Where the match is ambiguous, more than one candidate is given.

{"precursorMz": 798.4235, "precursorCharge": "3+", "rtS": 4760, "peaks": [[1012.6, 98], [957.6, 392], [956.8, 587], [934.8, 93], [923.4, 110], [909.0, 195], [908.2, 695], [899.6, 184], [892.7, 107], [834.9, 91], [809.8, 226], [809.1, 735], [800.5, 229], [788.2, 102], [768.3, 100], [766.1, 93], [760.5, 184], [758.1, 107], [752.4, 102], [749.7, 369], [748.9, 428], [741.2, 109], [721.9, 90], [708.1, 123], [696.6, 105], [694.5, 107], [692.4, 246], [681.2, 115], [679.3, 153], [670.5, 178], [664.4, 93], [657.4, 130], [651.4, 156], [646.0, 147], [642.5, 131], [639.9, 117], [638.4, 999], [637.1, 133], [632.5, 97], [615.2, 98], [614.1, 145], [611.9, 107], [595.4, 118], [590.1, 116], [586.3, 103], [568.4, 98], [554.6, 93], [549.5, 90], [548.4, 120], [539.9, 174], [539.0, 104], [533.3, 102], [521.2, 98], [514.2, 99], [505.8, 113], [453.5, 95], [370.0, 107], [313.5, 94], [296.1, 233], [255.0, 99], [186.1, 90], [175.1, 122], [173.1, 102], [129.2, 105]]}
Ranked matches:
#1 ANS(ph)EPPTPAGTPNVPTRRPILK (85%)
PTMs: phosphorylation on S3
Theoretical neutral mass: 2392.2264 Da
Error: +9.3 ppm
Cleavages seen: 7 of 21
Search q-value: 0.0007
Protein's organism: Saccharomyces cerevisiae
Order not shown by the fragments: A1-N2, S3-E4, P6-T7, A9-G10, P12-K22
Assignments:
* 186.1 = b2
* 638.4 = y18^3
* 646.0 = y11^2
* 679.3 = b7-H3PO4
* 696.6 = y12^2
* 760.5 = y14^2
* 766.1 = prec-H3PO4^3
* 809.1 = y15^2
* 908.2 = y17^2
* 956.8 = y18^2

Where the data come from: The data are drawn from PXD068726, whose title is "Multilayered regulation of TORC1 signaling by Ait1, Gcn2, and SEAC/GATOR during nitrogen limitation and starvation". The sample was obtained from Saccharomyces cerevisiae. Enzymatic digestion was performed using trypsin. Spectra were acquired on Orbitrap Fusion Lumos. Low-resolution MS/MS; allow 0.5 m/z on fragment masses.